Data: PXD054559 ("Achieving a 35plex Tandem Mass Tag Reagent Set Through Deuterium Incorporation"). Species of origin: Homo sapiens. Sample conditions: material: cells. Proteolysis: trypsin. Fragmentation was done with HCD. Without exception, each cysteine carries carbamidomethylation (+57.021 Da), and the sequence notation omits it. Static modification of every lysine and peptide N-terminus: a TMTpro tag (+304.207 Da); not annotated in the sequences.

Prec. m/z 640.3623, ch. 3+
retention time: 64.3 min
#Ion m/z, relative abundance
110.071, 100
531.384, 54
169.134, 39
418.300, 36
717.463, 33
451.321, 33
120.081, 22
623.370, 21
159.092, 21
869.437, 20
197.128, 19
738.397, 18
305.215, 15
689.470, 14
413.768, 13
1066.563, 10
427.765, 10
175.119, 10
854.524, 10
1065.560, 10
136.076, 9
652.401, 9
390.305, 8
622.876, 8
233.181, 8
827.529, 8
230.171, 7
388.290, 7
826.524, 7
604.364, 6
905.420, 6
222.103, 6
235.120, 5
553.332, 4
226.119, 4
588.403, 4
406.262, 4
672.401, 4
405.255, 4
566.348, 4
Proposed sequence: LLWHPVMN(deam)GDK, 99%
Modifications: deamidation on N8; Chemical formula: C76[13C]14H141N17[15N]4O22S; Theoretical neutral mass: 1918.0632 Da; Cleavages seen: 9 of 10; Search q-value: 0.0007; Protein: Myoferlin (MYOF, Q9NZM1); Organism: Homo sapiens; Measured neutral mass: 1918.065 Da
Peaks accounted for: 110.071 [imm(H)], 159.092 [imm(W)], 169.134 [internal-PV-CO], 197.128 [internal-PV], 235.120 [internal-HP], 305.215 [intact tag], 390.305 [a1], 418.300 [b1], 427.765 [b4^2+], 451.321 [y1], 531.384 [b2], 566.348 [y2], 623.370 [y3], 689.470 [a3], 717.463 [b3], 738.397 [y4], 826.524 [a4], 854.524 [b4], 869.437 [y5], 1065.560 [y7], 1066.563 [y7 isotope]